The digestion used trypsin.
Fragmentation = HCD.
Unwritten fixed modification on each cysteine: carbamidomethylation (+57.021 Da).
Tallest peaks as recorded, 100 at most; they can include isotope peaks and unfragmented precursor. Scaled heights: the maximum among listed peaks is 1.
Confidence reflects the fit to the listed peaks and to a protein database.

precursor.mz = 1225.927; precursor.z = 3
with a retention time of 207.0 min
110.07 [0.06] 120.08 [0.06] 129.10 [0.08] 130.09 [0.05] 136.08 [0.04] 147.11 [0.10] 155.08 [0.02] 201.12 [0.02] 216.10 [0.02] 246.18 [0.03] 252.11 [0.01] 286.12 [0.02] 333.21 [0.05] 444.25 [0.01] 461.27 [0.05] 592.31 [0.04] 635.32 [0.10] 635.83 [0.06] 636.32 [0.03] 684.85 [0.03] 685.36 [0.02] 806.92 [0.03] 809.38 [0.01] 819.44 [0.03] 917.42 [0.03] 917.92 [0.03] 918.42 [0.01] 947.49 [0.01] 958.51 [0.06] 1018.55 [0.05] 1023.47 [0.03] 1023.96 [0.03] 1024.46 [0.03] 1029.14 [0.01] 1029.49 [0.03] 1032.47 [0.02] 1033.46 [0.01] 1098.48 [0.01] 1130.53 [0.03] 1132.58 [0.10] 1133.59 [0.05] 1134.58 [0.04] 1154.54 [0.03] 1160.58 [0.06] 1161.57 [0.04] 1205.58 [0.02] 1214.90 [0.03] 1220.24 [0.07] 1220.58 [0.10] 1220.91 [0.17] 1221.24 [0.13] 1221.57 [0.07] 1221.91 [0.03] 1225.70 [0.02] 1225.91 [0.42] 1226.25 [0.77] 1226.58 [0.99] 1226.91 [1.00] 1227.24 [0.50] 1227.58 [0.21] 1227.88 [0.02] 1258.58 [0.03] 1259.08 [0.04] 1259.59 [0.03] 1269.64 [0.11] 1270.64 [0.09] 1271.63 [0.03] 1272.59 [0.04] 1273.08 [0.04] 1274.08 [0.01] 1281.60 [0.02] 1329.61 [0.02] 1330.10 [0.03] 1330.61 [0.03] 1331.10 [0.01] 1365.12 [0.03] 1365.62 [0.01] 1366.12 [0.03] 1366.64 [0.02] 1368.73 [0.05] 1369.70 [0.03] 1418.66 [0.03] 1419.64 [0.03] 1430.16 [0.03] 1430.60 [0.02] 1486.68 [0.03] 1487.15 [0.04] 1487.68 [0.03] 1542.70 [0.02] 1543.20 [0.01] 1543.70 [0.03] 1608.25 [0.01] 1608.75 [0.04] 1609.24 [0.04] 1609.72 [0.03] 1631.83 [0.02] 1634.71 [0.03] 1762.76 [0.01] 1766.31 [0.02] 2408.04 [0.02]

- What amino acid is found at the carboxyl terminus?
  K, lysine.

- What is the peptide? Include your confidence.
  ATMLGRTNISDEESEQATEMLVHNAQNLMQSVK
Confidence in the match: 99%

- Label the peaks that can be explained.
  imm. H at 110.07 | y1-H2O at 129.10 | y1-NH3 at 130.09 | y1 at 147.11 | b2-H2O at 155.08 | int. IS at 201.12 | int. TN at 216.10 | y2 at 246.18 | int. HN at 252.11 | b3-H2O at 286.12 | y3 at 333.21 | y4-NH3 at 444.25 | y4 at 461.27 | y5 at 592.31 | y11^2+ at 635.32 | y11^2+ 13C at 635.83 | y12^2+ at 684.85 | y12^2+ 13C at 685.36 | y14^2+ at 806.92 | y7 at 819.44 | b17^2+ at 917.42 | b17^2+ 13C at 917.92 | b17^2+ 13C2 at 918.42 | y8 at 947.49 | b9 at 958.51 | y9 at 1018.55 | b19-H2O^2+ at 1023.47 | b19-NH3^2+ at 1023.96 | b19-NH3^2+ 13C at 1024.46 | b19^2+ at 1032.47 | y10 at 1132.58 | y10 13C at 1133.59 | y10 13C2 at 1134.58 | b21^2+ at 1154.54 | b11 at 1160.58 | b11 13C at 1161.57 | prec-NH3^3+ at 1220.24 | prec-NH3^3+ 13C at 1220.58 | prec-NH3^3+ 13C2 at 1220.91 | prec-NH3^3+ 13C3 at 1221.24 | prec^3+ at 1225.91 | prec^3+ 13C at 1226.25 | prec^3+ 13C2 at 1226.58 | prec^3+ 13C3 at 1226.91 | y22^2+ at 1258.58 | y22^2+ 13C at 1259.08 | y22^2+ 13C2 at 1259.59 | y11 at 1269.64 | y11 13C at 1270.64 | b23^2+ at 1272.59 | b23^2+ 13C at 1273.08 | b24^2+ at 1329.61 | b24^2+ 13C at 1330.10 | b24^2+ 13C2 at 1330.61 | b24^2+ 13C3 at 1331.10 | b25^2+ at 1365.12 | b25^2+ 13C at 1365.62 | b25^2+ 13C2 at 1366.12 | y12 at 1368.73 | b13 at 1418.66 | b14-H2O at 1487.68 | b28^2+ at 1542.70 | b28^2+ 13C at 1543.20 | b28^2+ 13C2 at 1543.70 | b29^2+ at 1608.25 | b29^2+ 13C at 1608.75 | b29^2+ 13C2 at 1609.24 | b29^2+ 13C3 at 1609.72 | b15 at 1634.71

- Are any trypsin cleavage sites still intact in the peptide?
  It contains 1, located after R6.

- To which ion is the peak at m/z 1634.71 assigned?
  The peak at m/z 1634.71 comes from b15, that is, the first 15 residues (ATMLGRTNISDEESE), charge 1+.

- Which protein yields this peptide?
  Vinculin (VCL, P18206), residues 1071 to 1103.

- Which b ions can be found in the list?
  b9, b11, b13, b15, b17, b19, b21, b23, b24, b25, b28 and b29.